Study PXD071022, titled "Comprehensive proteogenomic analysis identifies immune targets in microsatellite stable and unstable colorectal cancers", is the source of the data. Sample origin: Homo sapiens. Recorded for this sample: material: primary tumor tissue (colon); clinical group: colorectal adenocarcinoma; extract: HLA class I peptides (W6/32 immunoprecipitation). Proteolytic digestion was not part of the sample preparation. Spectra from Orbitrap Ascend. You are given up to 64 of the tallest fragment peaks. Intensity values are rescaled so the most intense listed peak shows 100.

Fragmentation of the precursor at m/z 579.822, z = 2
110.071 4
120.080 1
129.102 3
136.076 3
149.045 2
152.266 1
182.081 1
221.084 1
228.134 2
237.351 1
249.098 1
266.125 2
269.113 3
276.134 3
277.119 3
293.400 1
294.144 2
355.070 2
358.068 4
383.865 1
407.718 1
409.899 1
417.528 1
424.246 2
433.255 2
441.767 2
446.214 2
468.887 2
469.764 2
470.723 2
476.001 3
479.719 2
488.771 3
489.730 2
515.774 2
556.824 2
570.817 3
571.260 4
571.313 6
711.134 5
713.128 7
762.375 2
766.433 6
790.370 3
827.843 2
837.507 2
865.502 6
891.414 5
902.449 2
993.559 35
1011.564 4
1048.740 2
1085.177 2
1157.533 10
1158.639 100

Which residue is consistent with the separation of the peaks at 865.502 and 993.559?
A gap of 128.057 fits glutamine (Q), residue mass 128.059.

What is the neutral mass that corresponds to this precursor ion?
1157.629 Da, where the mass equals 2 times (m/z − 1.00728).

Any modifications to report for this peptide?
No reportable modification.

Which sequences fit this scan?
{"KKRHTDVQF": "99%"}

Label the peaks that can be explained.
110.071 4 imm(H)
120.080 1 imm(F)
129.102 3 ?
136.076 3 ?
149.045 2 ?
152.266 1 ?
182.081 1 ?
221.084 1 ?
228.134 2 ?
237.351 1 ?
249.098 1 ?
266.125 2 ?
269.113 3 ?
276.134 3 y2-H2O
277.119 3 y2-NH3
293.400 1 ?
294.144 2 y2
355.070 2 ?
358.068 4 ?
383.865 1 ?
407.718 1 ?
409.899 1 ?
417.528 1 ?
424.246 2 b7-H2O++
433.255 2 b7++
441.767 2 ?
446.214 2 ?
468.887 2 ?
469.764 2 ?
470.723 2 ?
476.001 3 ?
479.719 2 ?
488.771 3 b8-NH3++
489.730 2 ?
515.774 2 y8++
556.824 2 ?
570.817 3 precursor-H2O++
571.260 4 ?
571.313 6 precursor-NH3++
711.134 5 ?
713.128 7 ?
762.375 2 ?
766.433 6 b6
790.370 3 ?
827.843 2 ?
837.507 2 a7
865.502 6 b7
891.414 5 ?
902.449 2 y7
993.559 35 b8
1011.564 4 ?
1048.740 2 ?
1085.177 2 ?
1157.533 10 ?
1158.639 100 precursor